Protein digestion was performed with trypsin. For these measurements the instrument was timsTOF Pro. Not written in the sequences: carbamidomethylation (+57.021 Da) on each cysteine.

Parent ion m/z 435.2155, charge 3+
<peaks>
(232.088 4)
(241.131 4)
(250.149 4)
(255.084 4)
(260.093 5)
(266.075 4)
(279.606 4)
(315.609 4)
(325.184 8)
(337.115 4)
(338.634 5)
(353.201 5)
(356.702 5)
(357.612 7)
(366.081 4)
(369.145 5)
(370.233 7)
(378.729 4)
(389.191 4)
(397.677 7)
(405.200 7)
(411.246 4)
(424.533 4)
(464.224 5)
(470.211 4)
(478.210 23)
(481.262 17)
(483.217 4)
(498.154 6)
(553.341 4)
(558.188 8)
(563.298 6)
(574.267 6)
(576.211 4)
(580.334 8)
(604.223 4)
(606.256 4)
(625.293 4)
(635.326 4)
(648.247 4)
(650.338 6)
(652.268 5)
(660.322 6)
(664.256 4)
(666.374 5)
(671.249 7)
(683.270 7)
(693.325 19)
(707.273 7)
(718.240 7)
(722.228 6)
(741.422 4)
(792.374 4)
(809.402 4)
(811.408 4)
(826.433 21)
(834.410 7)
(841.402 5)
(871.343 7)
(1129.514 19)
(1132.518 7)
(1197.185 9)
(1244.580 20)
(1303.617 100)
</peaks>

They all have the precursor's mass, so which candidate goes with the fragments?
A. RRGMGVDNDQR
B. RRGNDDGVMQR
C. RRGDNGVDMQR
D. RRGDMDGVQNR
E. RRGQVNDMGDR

E
Ion matches (b and y): 3 for A, 3 for B, 3 for C, 3 for D and 6 for E.

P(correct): 99%
Peak identities:
* 241.13 = b(4)-NH3^2
* 353.20 = b(3)-NH3
* 370.23 = b(3)
* 405.20 = b(7)-NH3^2
* 478.21 = y(4)
* 481.26 = b(4)-NH3
* 574.27 = y(10)^2
* 576.21 = y(5)-NH3
* 580.33 = b(5)-NH3
* 707.27 = y(6)
* 809.40 = b(7)-NH3
* 826.43 = b(7)
* 1129.51 = b(10)